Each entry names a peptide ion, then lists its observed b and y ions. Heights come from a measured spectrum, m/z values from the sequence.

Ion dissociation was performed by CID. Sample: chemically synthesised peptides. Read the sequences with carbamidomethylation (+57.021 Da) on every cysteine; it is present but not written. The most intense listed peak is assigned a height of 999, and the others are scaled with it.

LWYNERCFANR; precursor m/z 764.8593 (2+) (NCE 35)
* 289.162=88 y2+
* 300.171=516 b2+
* 334.153=14 y5++
* 360.199=182 y3+
* 412.203=848 y6++
* 463.234=101 b3+
* 476.725=109 y7++
* 507.267=476 y4+
* 511.729=23 b7++
* 533.746=112 y8++
* 577.277=97 b4+
* 585.263=64 b8++
* 615.278=501 y9++
* 620.782=73 b9++
* 667.298=999 y5+
* 706.320=207 b5+
* 708.317=409 y10++
* 823.399=292 y6+
* 862.421=398 b6+
* 952.442=30 y7+
* 1022.451=209 b7+
* 1066.485=62 y8+
* 1169.520=694 b8+
* 1229.548=55 y9+
* 1240.557=443 b9+
* 1354.600=950 b10+

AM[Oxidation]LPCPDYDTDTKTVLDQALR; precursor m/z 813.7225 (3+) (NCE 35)
* 244.153=7 y4++
* 288.203=16 y2+
* 301.666=9 y5++
* 332.164=522 b3+
* 358.208=2 y6++
* 359.240=14 y3+
* 407.743=14 y7++
* 429.217=43 b4+
* 458.267=16 y8++
* 487.299=142 y4+
* 522.314=11 y9++
* 572.838=171 y10++
* 589.247=155 b5+
* 602.326=83 y5+
* 630.351=42 y11++
* 680.875=147 y12++
* 686.300=31 b6+
* 715.410=271 y6+
* 738.389=85 y13++
* 819.920=18 y14++
* 862.879=115 b15++
* 877.434=36 y15++
* 915.526=130 y8+
* 925.960=999 y16++
* 964.390=85 b8+
* 976.934=70 b17++
* 1005.975=248 y17++
* 1040.964=15 b18++
* 1043.621=11 y9+
* 1076.482=11 b19++
* 1079.417=52 b9+
* 1133.024=43 b20++
* 1144.668=42 y10+
* 1180.465=9 b10+
* 1184.562=3 y20++
* 1259.695=9 y11+
* 1295.492=67 b11+
* 1360.743=30 y12+
* 1396.540=18 b12+
* 1475.770=4 y13+
* 1524.635=3 b13+
* 1638.833=13 y14+
* 1850.913=5 y16+

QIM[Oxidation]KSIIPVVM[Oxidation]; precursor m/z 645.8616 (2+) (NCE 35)
* 242.150=4 b2+
* 265.122=97 y2+
* 364.190=6 y3+
* 389.185=9 b3+
* 461.243=999 y4+
* 464.270=2 b8++
* 513.804=21 b9++
* 517.280=3 b4+
* 563.339=98 b10++
* 574.327=65 y5+
* 581.832=4 y10++
* 604.312=1 b5+
* 687.411=3 y6+
* 717.396=35 b6+
* 774.443=5 y7+
* 830.480=581 b7+
* 902.538=8 y8+
* 927.533=4 b8+
* 1026.602=64 b9+
* 1049.573=19 y9+
* 1125.670=53 b10+

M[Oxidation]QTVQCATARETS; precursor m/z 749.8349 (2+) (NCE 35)
* 276.101=116 b2+
* 336.140=21 y3+
* 368.185=5 y7++
* 377.149=64 b3+
* 448.201=22 y8++
* 476.217=73 b4+
* 492.241=238 y4+
* 512.230=16 y9++
* 561.764=10 y10++
* 563.278=231 y5+
* 582.268=178 b10++
* 604.276=89 b5+
* 612.288=19 y11++
* 646.790=417 b11++
* 664.326=250 y6+
* 676.317=37 y12++
* 697.314=999 b12++
* 735.363=126 y7+
* 764.307=22 b6+
* 835.344=64 b7+
* 895.394=302 y8+
* 936.391=69 b8+
* 1007.428=133 b9+
* 1023.452=465 y9+
* 1122.521=154 y10+
* 1163.530=103 b10+
* 1223.568=240 y11+
* 1292.572=18 b11+
* 1351.627=3 y12+
* 1393.620=1 b12+

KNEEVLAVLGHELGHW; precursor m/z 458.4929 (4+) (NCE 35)
* 200.092=2 y3++
* 205.097=9 y1+
* 243.145=3 b2+
* 251.119=1 b4++
* 260.126=1 y6+++
* 300.653=26 b5++
* 316.828=21 y8+++
* 321.156=2 y5++
* 342.156=5 y2+
* 349.851=209 y9+++
* 357.195=164 b6++
* 372.188=6 b3+
* 373.530=260 y10+++
* 389.685=12 y6++
* 392.714=217 b7++
* 397.556=4 b11+++
* 399.178=10 y3+
* 411.224=471 y11+++
* 418.196=999 y7++
* 442.248=219 b8++
* 444.247=31 y12+++
* 474.738=454 y8++
* 478.265=7 b13+++
* 487.261=1 y13+++
* 497.272=2 b14+++
* 498.790=324 b9++
* 501.230=100 b4+
* 512.262=4 y4+
* 524.272=577 y9++
* 527.301=3 b10++
* 530.275=1 y14+++
* 542.958=10 b15+++
* 559.791=784 y10++
* 568.290=9 y15+++
* 595.830=4 b11++
* 600.299=500 b5+
* 616.333=284 y11++
* 641.304=6 y5+
* 660.351=9 b12++
* 665.867=8 y12++
* 713.383=170 b6+
* 730.388=1 y13++
* 745.404=2 b14++
* 778.363=1 y6+
* 784.420=124 b7+
* 835.385=1 y7+
* 851.931=1 y15++
* 883.488=77 b8+
* 948.469=1 y8+